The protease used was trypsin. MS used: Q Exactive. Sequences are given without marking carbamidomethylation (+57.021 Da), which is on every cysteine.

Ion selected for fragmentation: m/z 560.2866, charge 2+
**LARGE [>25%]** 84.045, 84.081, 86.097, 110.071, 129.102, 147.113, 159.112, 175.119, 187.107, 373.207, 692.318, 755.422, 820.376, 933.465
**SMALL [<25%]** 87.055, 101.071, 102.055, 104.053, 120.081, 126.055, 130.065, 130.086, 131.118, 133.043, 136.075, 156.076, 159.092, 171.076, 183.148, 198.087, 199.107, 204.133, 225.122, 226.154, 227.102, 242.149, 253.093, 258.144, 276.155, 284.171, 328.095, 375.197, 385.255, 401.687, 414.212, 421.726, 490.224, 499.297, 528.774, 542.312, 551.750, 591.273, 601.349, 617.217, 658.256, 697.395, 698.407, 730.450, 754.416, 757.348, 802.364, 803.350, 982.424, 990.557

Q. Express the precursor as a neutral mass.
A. That works out to 1118.559 Da: (m/z − 1.00728) × 2.

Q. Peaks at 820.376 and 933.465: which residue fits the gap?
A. The gap comes to 113.089. The residue that fits is leucine or isoleucine (L/I), residue mass 113.084.

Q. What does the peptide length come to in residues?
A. 10 residues in total.

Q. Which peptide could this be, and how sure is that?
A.
#1 SVIQTTN(+0.98)AER [0.99]

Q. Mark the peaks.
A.
84.045 → imm(E-H2O)
86.097 → imm(L/I)
101.071 → imm(Q)
102.055 → imm(E)
159.112 → a2
175.119 → y1
187.107 → b2
242.149 → int IQ
375.197 → y3
401.687 → y7-H2O++
490.224 → y4
591.273 → y5
692.318 → y6
802.364 → y7-H2O
803.350 → y7-NH3
820.376 → y7
933.465 → y8

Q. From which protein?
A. Phosphoacetylglucosamine mutase (MEDL_64208, A0A8S3VCR9), residues 512 to 521.